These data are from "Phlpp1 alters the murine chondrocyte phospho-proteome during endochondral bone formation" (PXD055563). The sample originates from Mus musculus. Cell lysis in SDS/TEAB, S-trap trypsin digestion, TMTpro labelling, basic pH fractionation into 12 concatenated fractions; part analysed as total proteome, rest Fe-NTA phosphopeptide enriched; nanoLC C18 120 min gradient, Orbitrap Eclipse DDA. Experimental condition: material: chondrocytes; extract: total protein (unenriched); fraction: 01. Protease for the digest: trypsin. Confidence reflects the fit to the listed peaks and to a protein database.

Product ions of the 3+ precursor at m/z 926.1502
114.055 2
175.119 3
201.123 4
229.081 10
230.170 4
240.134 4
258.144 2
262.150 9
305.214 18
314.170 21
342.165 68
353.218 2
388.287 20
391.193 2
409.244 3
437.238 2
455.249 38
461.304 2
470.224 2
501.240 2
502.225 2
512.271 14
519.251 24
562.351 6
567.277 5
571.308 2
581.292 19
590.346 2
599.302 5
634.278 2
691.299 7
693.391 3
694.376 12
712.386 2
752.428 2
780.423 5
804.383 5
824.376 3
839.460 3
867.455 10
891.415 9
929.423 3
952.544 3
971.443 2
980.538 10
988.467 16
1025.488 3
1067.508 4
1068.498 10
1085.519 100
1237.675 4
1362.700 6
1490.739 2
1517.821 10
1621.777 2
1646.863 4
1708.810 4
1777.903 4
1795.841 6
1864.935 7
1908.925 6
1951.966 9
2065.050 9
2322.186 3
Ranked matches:
* [+42.0106]-ADLLGSILSSMEK[+304.2071]PPSLGDQESR (secure)
Molecular formula: C112[13C]7H199N29[15N]2O42S | Error: +0.1 ppm | Explained intensity: 83% | Bond coverage: 22 of 22 | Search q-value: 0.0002 | Protein match: Sperm-associated antigen 7 (Spag7, Q7TNE3) | Position in protein: 2-24 | Precursor neutral mass: 2775.429 Da
Labelled peaks:
114.055,b1+
175.119,y1+
201.123,internal-SI
229.081,b2+
240.134,internal-LGS-H2O
258.144,internal-LGS
262.150,y2+
305.214,tag ion
314.170,a3+
342.165,b3+
391.193,y3+
437.238,b4-H2O+
455.249,b4+
470.224,internal-PSLGD
501.240,y4-H2O+
502.225,y4-NH3+
512.271,b5+
519.251,y4+
562.351,internal-EK[+304.2071]
567.277,internal-PPSLGD
571.308,a6+
581.292,b6-H2O+
599.302,b6+
634.278,y5+
691.299,y6+
693.391,internal-MEK[+304.2071]
694.376,b7-H2O+
712.386,b7+
780.423,internal-SMEK[+304.2071]
804.383,y7+
891.415,y8+
971.443,y9-NH3+
988.467,y9+
1067.508,y10-H2O+
1068.498,y10-NH3+
1085.519,y10+
1517.821,y11+
1646.863,y12+
1777.903,y13+
1864.935,y14+
1951.966,y15+
2065.050,y16+
2322.186,y19+